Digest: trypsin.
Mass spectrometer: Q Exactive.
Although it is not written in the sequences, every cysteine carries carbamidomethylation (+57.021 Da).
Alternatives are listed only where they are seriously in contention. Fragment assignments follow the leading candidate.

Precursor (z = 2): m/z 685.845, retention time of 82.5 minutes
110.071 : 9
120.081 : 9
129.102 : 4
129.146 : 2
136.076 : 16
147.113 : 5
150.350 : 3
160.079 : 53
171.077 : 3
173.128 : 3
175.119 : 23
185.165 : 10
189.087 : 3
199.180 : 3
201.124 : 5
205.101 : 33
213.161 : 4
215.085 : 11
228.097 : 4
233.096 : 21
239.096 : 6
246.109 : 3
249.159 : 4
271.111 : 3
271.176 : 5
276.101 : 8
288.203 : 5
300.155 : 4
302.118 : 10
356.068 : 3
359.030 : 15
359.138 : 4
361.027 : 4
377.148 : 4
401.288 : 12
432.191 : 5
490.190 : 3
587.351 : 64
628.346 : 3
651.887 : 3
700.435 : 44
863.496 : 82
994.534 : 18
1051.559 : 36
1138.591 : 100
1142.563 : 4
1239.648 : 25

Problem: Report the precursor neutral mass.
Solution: By the relation M = (m/z − 1.00728) × 2, M is 1369.675 Da.

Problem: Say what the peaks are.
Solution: y1 +R at 175.119 | y2 +L at 288.203 | y3 +I at 401.288 | y5 +GE at 587.351 | y6 +L at 700.435 | y7 +Y at 863.496 | y8 +M at 994.534 | y9 +G at 1051.559 | y10 +S at 1138.591 | y11 +T at 1239.648 | b2 +MT at 233.096 | b4 +SG at 377.148 | y2-NH3 at 271.176 | b2-H2O at 215.085 | b3-H2O at 302.118 | b4-H2O at 359.138 | a2 at 205.101 | internal TS-H2O at 171.077 | internal TS at 189.087 | internal TSG-H2O at 228.097 | internal TSG at 246.109 | internal SGM at 276.101 | internal LGE at 300.155 | Imm-Y at 136.076

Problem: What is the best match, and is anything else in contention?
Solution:
1. MTSGMYLGEILR	secure